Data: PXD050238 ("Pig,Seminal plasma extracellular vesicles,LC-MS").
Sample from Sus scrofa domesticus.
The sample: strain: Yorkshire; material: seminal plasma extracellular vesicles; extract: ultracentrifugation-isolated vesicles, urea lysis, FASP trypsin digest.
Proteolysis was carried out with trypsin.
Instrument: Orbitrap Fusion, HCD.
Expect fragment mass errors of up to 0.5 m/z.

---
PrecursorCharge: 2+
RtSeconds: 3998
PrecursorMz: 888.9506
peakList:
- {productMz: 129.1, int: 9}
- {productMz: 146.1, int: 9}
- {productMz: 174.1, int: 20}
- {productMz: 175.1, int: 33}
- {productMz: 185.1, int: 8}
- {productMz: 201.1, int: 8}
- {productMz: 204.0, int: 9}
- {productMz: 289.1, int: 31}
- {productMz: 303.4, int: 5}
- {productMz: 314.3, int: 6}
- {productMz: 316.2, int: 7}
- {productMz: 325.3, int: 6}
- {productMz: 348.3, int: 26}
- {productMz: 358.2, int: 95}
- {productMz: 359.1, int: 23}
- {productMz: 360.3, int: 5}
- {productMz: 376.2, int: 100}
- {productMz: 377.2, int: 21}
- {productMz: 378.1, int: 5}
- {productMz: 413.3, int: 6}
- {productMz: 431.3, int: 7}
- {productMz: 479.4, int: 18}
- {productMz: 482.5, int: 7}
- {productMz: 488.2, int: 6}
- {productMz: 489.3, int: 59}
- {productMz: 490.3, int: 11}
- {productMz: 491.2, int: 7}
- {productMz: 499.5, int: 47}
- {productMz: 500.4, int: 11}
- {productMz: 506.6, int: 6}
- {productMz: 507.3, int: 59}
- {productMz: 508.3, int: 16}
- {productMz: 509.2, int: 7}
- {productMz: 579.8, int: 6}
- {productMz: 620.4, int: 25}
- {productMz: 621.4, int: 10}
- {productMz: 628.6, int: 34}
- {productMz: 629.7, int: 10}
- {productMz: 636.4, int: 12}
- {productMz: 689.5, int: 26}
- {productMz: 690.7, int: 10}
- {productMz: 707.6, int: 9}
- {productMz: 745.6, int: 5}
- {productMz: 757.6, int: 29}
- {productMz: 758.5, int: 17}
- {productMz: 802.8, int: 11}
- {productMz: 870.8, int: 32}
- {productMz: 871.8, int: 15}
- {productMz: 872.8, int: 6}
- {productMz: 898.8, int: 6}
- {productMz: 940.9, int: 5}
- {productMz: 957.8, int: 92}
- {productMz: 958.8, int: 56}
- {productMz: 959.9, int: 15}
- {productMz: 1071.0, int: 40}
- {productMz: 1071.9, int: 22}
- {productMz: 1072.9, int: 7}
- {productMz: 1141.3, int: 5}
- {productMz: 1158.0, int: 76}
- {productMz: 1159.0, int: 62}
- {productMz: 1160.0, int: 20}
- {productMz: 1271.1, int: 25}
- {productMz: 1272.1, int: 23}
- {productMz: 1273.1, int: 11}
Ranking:
* (+42.01)-MDSMLSLSLEEPVKR (prob. 0.99)
Modifications: acetylation on the N-terminus; Formula: C75H129N19O26S2; Theoretical neutral mass: 1775.8798 Da; Intensity explained: 86%; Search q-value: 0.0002; Precursor neutral mass: 1775.887 Da
Annotated peaks: 175.1: y_1+ | 303.4: y_2+ | 499.5: y_4+ | 628.6: y_5+ | 757.6: y_6+ | 870.8: y_7+ | 957.8: y_8+ | 1071.0: y_9+ | 1158.0: y_10+ | 1271.1: y_11+ | 636.4: y_11++ | 802.8: y_14++ | 174.1: b_1+ | 289.1: b_2+ | 376.2: b_3+ | 507.3: b_4+ | 620.4: b_5+ | 707.6: b_6+ | 482.5: y_4-NH3+ | 358.2: b_3-H2O+ | 489.3: b_4-H2O+ | 689.5: b_6-H2O+ | 146.1: a_1+ | 348.3: a_3+ | 479.4: a_4+ or y_8++ | 359.1: b_3-H2O+ M+1 | 377.2: b_3+ M+1 | 490.3: b_4-H2O+ M+1 | 500.4: y_4+ M+1 | 508.3: b_4+ M+1 | 621.4: b_5+ M+1 | 629.7: y_5+ M+1 | 758.5: y_6+ M+1 | 871.8: y_7+ M+1 | 958.8: y_8+ M+1 | 1071.9: y_9+ M+1 | 1159.0: y_10+ M+1 | 1272.1: y_11+ M+1